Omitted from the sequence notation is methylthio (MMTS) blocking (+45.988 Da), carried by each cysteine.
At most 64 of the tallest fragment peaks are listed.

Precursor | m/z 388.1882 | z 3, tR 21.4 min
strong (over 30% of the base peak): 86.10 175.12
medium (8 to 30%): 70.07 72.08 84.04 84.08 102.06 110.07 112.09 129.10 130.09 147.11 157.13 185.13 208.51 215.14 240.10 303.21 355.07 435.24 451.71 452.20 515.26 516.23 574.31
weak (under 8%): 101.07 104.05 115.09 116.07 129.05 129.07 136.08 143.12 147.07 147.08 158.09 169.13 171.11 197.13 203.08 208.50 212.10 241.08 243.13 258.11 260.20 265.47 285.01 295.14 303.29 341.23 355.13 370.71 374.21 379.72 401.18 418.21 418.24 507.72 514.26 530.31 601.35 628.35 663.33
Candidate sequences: {"LEQENMDKR": "99%"}
Elemental formula: C46H79N15O18S; Organism: Mus musculus
Marked peaks: E-18 immonium = 84.04, K-17 immonium = 84.08, L/I immonium = 86.10, Q immonium = 101.07, E immonium = 102.06, M immonium = 104.05, R-17 immonium = 112.09, y1-17 = 158.09, y1 = 175.12, a2 = 215.14, b2 = 243.13, y2 = 303.21, y3 = 418.24, y7-18^2 = 451.71, y7-17^2 = 452.20, y8-18^2 = 516.23, y5 = 663.33

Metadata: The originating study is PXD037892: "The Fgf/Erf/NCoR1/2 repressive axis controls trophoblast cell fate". The sample comes from Mus musculus. Sample conditions: strain: TSGFP trophoblast stem cell line; material: trophoblast stem cells; genotype: Tbl1x-3xFlag overexpression; treatment: PD0325901; dose: 3 µM; extract: anti-FLAG co-immunoprecipitation of nuclear extract, on-bead digest; method: Q Exactive HF. Proteins were proteolysed with trypsin. The spectra were recorded with HCD fragmentation.